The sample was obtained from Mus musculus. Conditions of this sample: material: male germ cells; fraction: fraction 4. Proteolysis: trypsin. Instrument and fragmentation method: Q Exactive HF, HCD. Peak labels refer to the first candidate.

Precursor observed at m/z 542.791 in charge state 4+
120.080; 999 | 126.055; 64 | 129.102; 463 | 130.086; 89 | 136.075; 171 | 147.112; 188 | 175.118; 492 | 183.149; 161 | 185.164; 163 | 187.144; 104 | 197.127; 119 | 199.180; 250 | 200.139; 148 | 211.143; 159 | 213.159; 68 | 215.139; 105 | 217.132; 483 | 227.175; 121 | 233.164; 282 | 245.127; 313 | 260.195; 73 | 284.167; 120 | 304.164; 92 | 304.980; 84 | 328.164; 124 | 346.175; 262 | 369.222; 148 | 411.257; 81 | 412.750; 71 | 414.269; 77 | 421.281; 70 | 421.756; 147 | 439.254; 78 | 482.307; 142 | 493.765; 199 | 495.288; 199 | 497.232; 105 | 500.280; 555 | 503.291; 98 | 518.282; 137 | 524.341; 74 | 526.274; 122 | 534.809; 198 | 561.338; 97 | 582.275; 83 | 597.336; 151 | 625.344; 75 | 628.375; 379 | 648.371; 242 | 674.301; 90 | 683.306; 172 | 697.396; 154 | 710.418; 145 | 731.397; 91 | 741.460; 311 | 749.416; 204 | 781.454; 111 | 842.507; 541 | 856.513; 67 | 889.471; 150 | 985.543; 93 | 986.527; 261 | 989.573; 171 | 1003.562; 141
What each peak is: y1-H2O 129.102, y1-NH3 130.086, y1 147.112, y2 284.167, b5-H2O 497.232, y4 518.282, y9-H2O²⁺ 534.809, y12²⁺ 697.396
Rank 1: QEAVSM(ox)IPPLLLNVEPHHK (prob. 0.60); alternatively anything else (prob. 0.40)
Probable co-eluting peptide: VGFALDLPPR (2+, m/z 542.81): y1 175.118, b3 304.164, y3 369.222, y4 482.307, y5 597.336, y6 710.418, y7 781.454, y9 985.543